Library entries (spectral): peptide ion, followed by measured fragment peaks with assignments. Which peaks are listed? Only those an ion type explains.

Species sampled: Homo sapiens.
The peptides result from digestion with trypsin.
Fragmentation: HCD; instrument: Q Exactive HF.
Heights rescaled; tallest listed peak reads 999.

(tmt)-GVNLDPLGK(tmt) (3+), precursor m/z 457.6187
m/z: 183.149 | intensity: 305 | annotation: PL-28 internal
m/z: 185.092 | intensity: 32 | annotation: DP-28 internal
m/z: 211.144 | intensity: 80 | annotation: PL internal
m/z: 213.087 | intensity: 15 | annotation: DP internal
m/z: 229.118 | intensity: 27 | annotation: LD internal
m/z: 230.170 | intensity: 359 | annotation: whole tag
m/z: 259.197 | intensity: 36 | annotation: a1
m/z: 287.192 | intensity: 211 | annotation: b1
m/z: 322.221 | intensity: 25 | annotation: y4^2+
m/z: 358.265 | intensity: 178 | annotation: a2
m/z: 376.276 | intensity: 155 | annotation: y1
m/z: 386.260 | intensity: 319 | annotation: b2
m/z: 433.297 | intensity: 940 | annotation: y2
m/z: 472.307 | intensity: 147 | annotation: a3
m/z: 500.303 | intensity: 999 | annotation: b3
m/z: 546.381 | intensity: 416 | annotation: y3
m/z: 585.392 | intensity: 143 | annotation: a4
m/z: 613.387 | intensity: 149 | annotation: b4
m/z: 643.434 | intensity: 245 | annotation: y4
m/z: 711.386 | intensity: 32 | annotation: b5-17
m/z: 728.414 | intensity: 464 | annotation: b5
Conf.: 0.99

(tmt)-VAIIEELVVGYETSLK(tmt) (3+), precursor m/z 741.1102
m/z: 136.076 | intensity: 305 | annotation: Imm-Y
m/z: 171.149 | intensity: 31 | annotation: VV-28 internal
m/z: 193.097 | intensity: 128 | annotation: GY-28 internal
m/z: 199.144 | intensity: 21 | annotation: VV internal
m/z: 213.087 | intensity: 37 | annotation: ET-18 internal
m/z: 215.139 | intensity: 16 | annotation: IE-28 internal
m/z: 221.092 | intensity: 58 | annotation: GY internal
m/z: 230.170 | intensity: 247 | annotation: whole tag
m/z: 231.098 | intensity: 23 | annotation: ET internal
m/z: 241.082 | intensity: 54 | annotation: EE-18 internal
m/z: 243.134 | intensity: 46 | annotation: IE internal
m/z: 256.166 | intensity: 16 | annotation: VVG internal
m/z: 259.093 | intensity: 119 | annotation: EE internal
m/z: 265.119 | intensity: 35 | annotation: YE-28 internal
m/z: 293.113 | intensity: 48 | annotation: YE internal
m/z: 301.244 | intensity: 34 | annotation: a1
m/z: 329.239 | intensity: 96 | annotation: b1
m/z: 350.135 | intensity: 21 | annotation: GYE internal
m/z: 372.177 | intensity: 35 | annotation: IEE internal
m/z: 372.281 | intensity: 14 | annotation: a2
m/z: 376.276 | intensity: 478 | annotation: y1
m/z: 400.276 | intensity: 199 | annotation: b2
m/z: 485.365 | intensity: 46 | annotation: a3
m/z: 489.360 | intensity: 222 | annotation: y2
m/z: 513.360 | intensity: 464 | annotation: b3
m/z: 576.392 | intensity: 218 | annotation: y3
m/z: 598.449 | intensity: 20 | annotation: a4
m/z: 626.444 | intensity: 427 | annotation: b4
m/z: 659.427 | intensity: 17 | annotation: y4-18
m/z: 677.440 | intensity: 274 | annotation: y4
m/z: 727.492 | intensity: 25 | annotation: a5
m/z: 755.487 | intensity: 506 | annotation: b5
m/z: 788.471 | intensity: 40 | annotation: y5-18
m/z: 806.482 | intensity: 104 | annotation: y5
m/z: 856.535 | intensity: 85 | annotation: a6
m/z: 884.529 | intensity: 999 | annotation: b6
m/z: 969.546 | intensity: 54 | annotation: y6
m/z: 969.618 | intensity: 32 | annotation: a7
m/z: 979.603 | intensity: 16 | annotation: b7-18
m/z: 997.614 | intensity: 303 | annotation: b7
m/z: 1008.557 | intensity: 20 | annotation: y7-18
m/z: 1026.567 | intensity: 130 | annotation: y7
m/z: 1096.682 | intensity: 70 | annotation: b8
m/z: 1125.635 | intensity: 50 | annotation: y8
Conf.: 0.99